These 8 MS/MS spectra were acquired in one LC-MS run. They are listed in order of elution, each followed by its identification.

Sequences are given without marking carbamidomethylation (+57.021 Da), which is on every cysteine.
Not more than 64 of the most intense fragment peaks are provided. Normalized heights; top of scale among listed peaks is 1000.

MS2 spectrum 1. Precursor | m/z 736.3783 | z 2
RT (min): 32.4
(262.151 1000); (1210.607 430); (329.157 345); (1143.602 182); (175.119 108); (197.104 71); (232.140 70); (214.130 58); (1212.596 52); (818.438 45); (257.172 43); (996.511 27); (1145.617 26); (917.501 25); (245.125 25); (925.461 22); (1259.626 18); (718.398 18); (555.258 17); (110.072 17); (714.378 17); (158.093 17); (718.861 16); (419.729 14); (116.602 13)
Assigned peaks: 158.093 is y1-NH3, 175.119 is y1, 197.104 is b2-NH3, 214.130 is b2, 245.125 is y2-NH3, 262.151 is y2, 329.157 is b3, 555.258 is b5, 818.438 is y8, 917.501 is y9, 996.511 is b10, 1143.602 is y11, 1210.607 is b12
Candidate sequences:
1) GRDPEVTGLAVDSR (confident, 99%)
Modified residues: none
Calculated monoisotopic mass: 1470.7427 Da
Mass error: -0.4 ppm
Species: Paracoccus denitrificans
Observed mass: 1470.742 Da
Residues the ladder does not order: G1-R2, P4-E5, T7-A10, V11-D12

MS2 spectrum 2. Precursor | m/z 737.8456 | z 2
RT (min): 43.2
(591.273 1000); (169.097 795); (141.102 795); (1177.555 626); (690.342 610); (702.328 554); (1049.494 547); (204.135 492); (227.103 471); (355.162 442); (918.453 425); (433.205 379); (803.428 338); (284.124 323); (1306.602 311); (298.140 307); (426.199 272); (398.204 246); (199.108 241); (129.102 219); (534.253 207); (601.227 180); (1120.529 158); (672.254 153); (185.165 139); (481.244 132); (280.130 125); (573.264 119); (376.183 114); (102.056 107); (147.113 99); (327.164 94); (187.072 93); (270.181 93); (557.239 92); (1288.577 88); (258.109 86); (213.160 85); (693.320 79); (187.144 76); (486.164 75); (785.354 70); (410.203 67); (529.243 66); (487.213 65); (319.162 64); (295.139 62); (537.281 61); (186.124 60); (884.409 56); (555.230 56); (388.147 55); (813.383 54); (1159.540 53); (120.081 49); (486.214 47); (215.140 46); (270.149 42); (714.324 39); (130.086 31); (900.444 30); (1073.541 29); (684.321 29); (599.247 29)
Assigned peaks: 102.056 is imm. E, 129.102 is y1-H2O, 130.086 is y1-NH3, 141.102 is a2, 147.113 is y1, 169.097 is b2, 185.165 is int(IV-CO), 186.124 is y2-H2O, 187.072 is int(EG), 199.108 is int(PE-CO), 204.135 is y2, 213.160 is int(IV), 227.103 is int(PE), 258.109 is int(EGA), 270.181 is int(IVG), 280.130 is b3-H2O, 284.124 is int(PEG), 298.140 is b3, 319.162 is y3, 327.164 is a4, 355.162 is b4, 376.183 is y4, 398.204 is a5, 426.199 is b5, 433.205 is y5, 529.243 is a6, 534.253 is y6, 557.239 is b6, 573.264 is y7-H2O, 591.273 is y7, 601.227 is int(PEGAMD), 690.342 is y8, 693.320 is y15-H2O(2+), 702.328 is y15(2+), 785.354 is b8, 803.428 is y9, 900.444 is y10-H2O, 918.453 is y10, 1049.494 is y11, 1120.529 is y12, 1159.540 is y13-H2O, 1177.555 is y13, 1288.577 is y14-H2O, 1306.602 is y14
Candidate sequences:
1) APEGAMDIVGTGGDGK (confident, 99%)
Modified residues: none
Calculated monoisotopic mass: 1473.6770 Da
Mass error: -0.2 ppm
Species: Paracoccus denitrificans
Observed mass: 1473.677 Da
Residues the ladder does not order: none

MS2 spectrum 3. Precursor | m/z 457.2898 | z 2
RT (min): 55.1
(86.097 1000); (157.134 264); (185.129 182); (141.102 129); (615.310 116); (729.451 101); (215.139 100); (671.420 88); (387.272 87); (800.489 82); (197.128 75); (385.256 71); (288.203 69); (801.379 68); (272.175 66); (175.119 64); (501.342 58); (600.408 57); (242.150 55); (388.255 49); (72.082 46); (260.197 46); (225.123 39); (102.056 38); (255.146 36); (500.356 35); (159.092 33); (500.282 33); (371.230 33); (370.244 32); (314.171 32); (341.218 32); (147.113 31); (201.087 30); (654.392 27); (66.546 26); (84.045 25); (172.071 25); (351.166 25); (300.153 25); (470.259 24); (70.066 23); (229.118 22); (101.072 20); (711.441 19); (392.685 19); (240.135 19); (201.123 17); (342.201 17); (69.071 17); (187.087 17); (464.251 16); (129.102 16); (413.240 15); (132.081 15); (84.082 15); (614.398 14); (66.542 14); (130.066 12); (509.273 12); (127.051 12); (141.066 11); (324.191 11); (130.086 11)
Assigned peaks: 72.082 is imm. V, 84.045 is imm. E-H2O, 84.082 is imm. K-NH3, 86.097 is imm. L/I, 101.072 is imm. Q, 102.056 is imm. E, 129.102 is y1-H2O, 130.086 is y1-NH3, 147.113 is y1, 157.134 is a2, 185.129 is b2, 201.087 is int(AE), 201.123 is int(EV-CO), 229.118 is int(EV), 242.150 is int(IQ), 260.197 is y2, 314.171 is b3, 324.191 is int(EVI-H2O), 341.218 is int(VIQ), 342.201 is int(EVI), 370.244 is y3-H2O, 371.230 is y3-NH3, 388.255 is y3, 413.240 is b4, 470.259 is int(EVIQ), 501.342 is y4, 600.408 is y5, 711.441 is y6-H2O, 729.451 is y6, 800.489 is y7
Candidate sequences:
1) LAEVIQLK (confident, 99%)
Modified residues: none
Calculated monoisotopic mass: 912.5644 Da
Mass error: +0.7 ppm
Species: Paracoccus denitrificans
Observed mass: 912.565 Da
Residues the ladder does not order: none
Probably mixed in: ELGNIVLR [z=2] - 175.119 is y1, 288.203 is y2, 300.153 is b3, 387.272 is y3, 500.356 is y4, 614.398 is y5, 671.420 is y6

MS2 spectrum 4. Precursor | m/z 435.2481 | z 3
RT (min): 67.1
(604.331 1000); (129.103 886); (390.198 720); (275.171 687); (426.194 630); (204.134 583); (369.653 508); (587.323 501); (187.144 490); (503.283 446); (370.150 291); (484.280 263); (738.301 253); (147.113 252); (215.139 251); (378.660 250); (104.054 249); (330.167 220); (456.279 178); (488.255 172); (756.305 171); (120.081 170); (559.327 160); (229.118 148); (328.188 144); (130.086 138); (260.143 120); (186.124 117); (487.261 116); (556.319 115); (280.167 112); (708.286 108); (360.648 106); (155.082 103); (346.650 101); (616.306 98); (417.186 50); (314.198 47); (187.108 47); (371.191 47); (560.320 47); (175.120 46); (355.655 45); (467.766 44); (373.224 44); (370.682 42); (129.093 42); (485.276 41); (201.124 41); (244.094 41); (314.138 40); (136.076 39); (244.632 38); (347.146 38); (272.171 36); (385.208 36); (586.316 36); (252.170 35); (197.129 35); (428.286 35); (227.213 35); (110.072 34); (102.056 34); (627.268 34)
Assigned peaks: 104.054 is imm. M, 129.103 is y1-H2O, 130.086 is y1-NH3, 147.113 is y1, 186.124 is y2-H2O, 187.108 is y2-NH3, 187.144 is int(IT-CO), 197.129 is int(IT-H2O), 201.124 is int(LD-CO), 204.134 is y2, 215.139 is int(IT), 229.118 is int(LD), 244.094 is int(DAG), 244.632 is b4(2+), 260.143 is b2, 275.171 is y3, 328.188 is int(LDV), 330.167 is int(TLD), 373.224 is b3, 390.198 is y4, 456.279 is int(KLDV), 485.276 is y5-H2O, 488.255 is b4, 503.283 is y5, 559.327 is a5, 586.316 is y6-H2O, 587.323 is b5, 604.331 is y6
Candidate sequences:
1) MKLDVITLDAGK (confident, 99%)
Modified residues: none
Calculated monoisotopic mass: 1302.7217 Da
Mass error: +0.6 ppm
Species: Paracoccus denitrificans
Observed mass: 1302.722 Da
Residues the ladder does not order: M1-K2

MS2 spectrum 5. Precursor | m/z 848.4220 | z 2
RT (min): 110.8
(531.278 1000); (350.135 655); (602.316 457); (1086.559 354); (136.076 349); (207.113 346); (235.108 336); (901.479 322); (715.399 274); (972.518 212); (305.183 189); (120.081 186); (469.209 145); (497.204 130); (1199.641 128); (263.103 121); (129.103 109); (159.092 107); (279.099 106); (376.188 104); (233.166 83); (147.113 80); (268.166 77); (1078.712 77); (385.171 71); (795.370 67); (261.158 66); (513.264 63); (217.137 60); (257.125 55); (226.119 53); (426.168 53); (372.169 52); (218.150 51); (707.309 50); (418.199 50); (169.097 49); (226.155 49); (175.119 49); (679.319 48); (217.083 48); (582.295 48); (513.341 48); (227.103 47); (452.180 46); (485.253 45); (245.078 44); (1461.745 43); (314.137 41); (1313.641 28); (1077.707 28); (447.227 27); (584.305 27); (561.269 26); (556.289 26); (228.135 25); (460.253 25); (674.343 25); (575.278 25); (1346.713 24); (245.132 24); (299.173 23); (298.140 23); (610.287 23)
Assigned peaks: 120.081 is imm. F, 129.103 is y1-H2O, 136.076 is imm. Y, 147.113 is y1, 159.092 is imm. W, 169.097 is int(AP), 207.113 is a2, 217.083 is int(ES), 218.150 is y2, 227.103 is int(PE), 228.135 is int(IN), 233.166 is int(FI-CO), 235.108 is b2, 261.158 is int(FI), 263.103 is int(DF), 279.099 is int(YD), 298.140 is int(APE), 299.173 is int(INA), 305.183 is y3, 314.137 is int(PES), 350.135 is b3, 372.169 is int(NAW), 376.188 is int(DFI), 385.171 is int(APES), 426.168 is int(YDF), 469.209 is a4, 485.253 is int(INAW), 497.204 is b4, 513.264 is y5-H2O, 531.278 is y5, 582.295 is a5, 584.305 is y6-H2O, 602.316 is y6, 610.287 is b5, 707.309 is b6-NH3, 715.399 is y7, 795.370 is b7, 901.479 is y8, 972.518 is y9, 1086.559 is y10, 1199.641 is y11, 1346.713 is y12, 1461.745 is y13
Candidate sequences:
1) AYDFINAWLAPESAK (confident, 99%)
Modified residues: none
Calculated monoisotopic mass: 1694.8304 Da
Mass error: -0.6 ppm
Species: Paracoccus denitrificans
Observed mass: 1694.829 Da
Residues the ladder does not order: A1-Y2, P11-E12

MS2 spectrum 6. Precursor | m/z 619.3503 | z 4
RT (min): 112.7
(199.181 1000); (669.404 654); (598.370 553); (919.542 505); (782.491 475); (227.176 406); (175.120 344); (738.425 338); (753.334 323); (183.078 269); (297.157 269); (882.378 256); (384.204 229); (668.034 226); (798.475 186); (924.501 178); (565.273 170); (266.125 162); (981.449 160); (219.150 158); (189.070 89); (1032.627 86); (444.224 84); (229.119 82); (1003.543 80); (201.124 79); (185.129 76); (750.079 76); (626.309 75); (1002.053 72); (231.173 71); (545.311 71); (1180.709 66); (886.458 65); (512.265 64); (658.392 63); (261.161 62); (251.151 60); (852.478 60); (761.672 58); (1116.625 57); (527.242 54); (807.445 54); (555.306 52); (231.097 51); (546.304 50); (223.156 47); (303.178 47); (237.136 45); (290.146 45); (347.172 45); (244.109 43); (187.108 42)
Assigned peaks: 175.120 is y1, 185.129 is int(LA), 199.181 is a2, 223.156 is int(LH-CO), 227.176 is b2, 237.136 is int(VH), 251.151 is int(LH), 261.161 is int(LF), 266.125 is int(HQ), 297.157 is int(PAQ), 347.172 is int(AQF), 384.204 is int(FVH), 444.224 is int(FPAQ), 512.265 is int(FVHQ), 527.242 is int(HQNF), 598.370 is y6, 668.034 is y18(3+), 669.404 is y7, 738.425 is b6, 750.079 is y20(3+), 782.491 is y8, 852.478 is b7, 919.542 is y9, 924.501 is y17-NH3(2+), 1032.627 is y10
Candidate sequences:
1) ILFVHQNFPAQFLHLAPALAAR (fairly confident, 90%)
Modified residues: none
Calculated monoisotopic mass: 2473.3747 Da
Mass error: -1.0 ppm
Species: Paracoccus denitrificans
Observed mass: 2473.372 Da
Residues the ladder does not order: F3-V4, H5-Q6, F8-F12, P17-A21

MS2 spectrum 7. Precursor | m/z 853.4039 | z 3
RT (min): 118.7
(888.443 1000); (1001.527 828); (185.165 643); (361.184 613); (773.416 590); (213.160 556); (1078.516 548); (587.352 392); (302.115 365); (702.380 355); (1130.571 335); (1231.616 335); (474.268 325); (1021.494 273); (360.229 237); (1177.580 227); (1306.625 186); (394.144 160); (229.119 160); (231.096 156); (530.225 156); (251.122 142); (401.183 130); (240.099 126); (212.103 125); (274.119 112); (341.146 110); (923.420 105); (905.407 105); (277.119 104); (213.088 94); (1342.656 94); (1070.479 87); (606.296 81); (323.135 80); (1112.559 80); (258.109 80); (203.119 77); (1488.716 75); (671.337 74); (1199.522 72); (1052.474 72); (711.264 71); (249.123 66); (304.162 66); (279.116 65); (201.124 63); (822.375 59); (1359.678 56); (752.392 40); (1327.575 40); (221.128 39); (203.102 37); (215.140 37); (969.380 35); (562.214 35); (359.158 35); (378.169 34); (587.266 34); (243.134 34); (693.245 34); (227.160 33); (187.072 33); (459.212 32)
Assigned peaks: 185.165 is a2, 187.072 is int(DA), 201.124 is int(LD-CO), 203.102 is int(ET-CO), 213.088 is int(ET-H2O), 213.160 is b2, 215.140 is int(EL-CO), 221.128 is int(TF-CO), 229.119 is int(LD), 231.096 is int(ET), 240.099 is int(EQ-H2O), 243.134 is int(EL), 249.123 is int(TF), 251.122 is int(FM-CO), 258.109 is int(EQ), 277.119 is int(FE), 279.116 is int(FM), 304.162 is y2, 341.146 is int(EQT-H2O), 359.158 is int(EQT), 360.229 is b3, 361.184 is y3, 378.169 is int(ETF), 394.144 is int(FMD), 459.212 is int(TELD), 474.268 is y4, 587.352 is y5, 606.296 is b5, 671.337 is y12-H2O(2+), 702.380 is y6, 773.416 is y7, 822.375 is b7, 888.443 is y8, 905.407 is b8-H2O, 923.420 is b8, 1001.527 is y9, 1052.474 is b9-H2O, 1070.479 is b9, 1112.559 is y10-H2O, 1130.571 is y10, 1199.522 is b10, 1231.616 is y11, 1342.656 is y12-NH3, 1359.678 is y12, 1488.716 is y13
Candidate sequences:
1) LVFMDSETFEQTELDADLLGER (confident, 99%)
Modified residues: none
Calculated monoisotopic mass: 2557.1894 Da
Mass error: +0.2 ppm
Species: Paracoccus denitrificans
Observed mass: 2557.190 Da
Residues the ladder does not order: L1-V2, M4-D5, S6-E7, E21-R22
Probably mixed in: DWVEVGPGDFMWLR [z=2] - 302.115 is b2, 401.183 is b3, 530.225 is b4, 752.392 is y5, 1021.494 is y8, 1078.516 is y9, 1177.580 is y10, 1306.625 is y11

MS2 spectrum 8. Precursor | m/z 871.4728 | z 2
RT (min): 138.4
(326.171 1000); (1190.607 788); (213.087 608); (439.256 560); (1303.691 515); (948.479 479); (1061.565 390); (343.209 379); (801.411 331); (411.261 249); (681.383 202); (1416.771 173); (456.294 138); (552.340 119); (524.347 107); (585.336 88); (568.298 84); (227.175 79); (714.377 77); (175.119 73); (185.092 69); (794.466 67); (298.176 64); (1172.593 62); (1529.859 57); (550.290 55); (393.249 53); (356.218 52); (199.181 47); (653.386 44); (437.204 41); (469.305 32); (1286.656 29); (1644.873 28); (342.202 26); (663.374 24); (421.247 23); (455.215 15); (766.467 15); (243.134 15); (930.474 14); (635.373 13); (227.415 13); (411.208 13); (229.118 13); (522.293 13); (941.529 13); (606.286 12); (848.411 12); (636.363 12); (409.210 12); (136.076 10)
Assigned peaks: 175.119 is y1, 185.092 is a2, 199.181 is int(LL-CO), 213.087 is b2, 227.175 is int(LL), 229.118 is int(DL), 243.134 is int(IE), 298.176 is a3, 326.171 is b3, 342.202 is int(DLL), 343.209 is y3, 356.218 is int(LIE), 411.261 is a4, 421.247 is b4-H2O, 439.256 is b4, 456.294 is y4, 469.305 is int(LLIE), 524.347 is a5, 552.340 is b5, 585.336 is y5, 653.386 is a6, 663.374 is b6-H2O, 681.383 is b6, 714.377 is y6, 766.467 is a7, 794.466 is b7, 801.411 is y7, 930.474 is y8-H2O, 941.529 is b8, 948.479 is y8, 1061.565 is y9, 1172.593 is y10-H2O, 1190.607 is y10, 1286.656 is b11, 1303.691 is y11, 1416.771 is y12, 1529.859 is y13, 1644.873 is y14
Candidate sequences:
1) PDLLIELFSEEIPAR (confident, 99%)
Modified residues: none
Calculated monoisotopic mass: 1740.9298 Da
Mass error: +0.7 ppm
Species: Paracoccus denitrificans
Observed mass: 1740.931 Da
Residues the ladder does not order: P13-A14

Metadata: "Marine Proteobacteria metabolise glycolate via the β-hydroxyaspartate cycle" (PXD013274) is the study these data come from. The sample material stems from Paracoccus denitrificans PD1222. The sample: strain: PD1222; material: cells; time: mid-exponential phase; extract: SDS lysate, tryptic peptides (SP3). Enzyme: trypsin. The mass spectrometer used for acquisition was Q Exactive.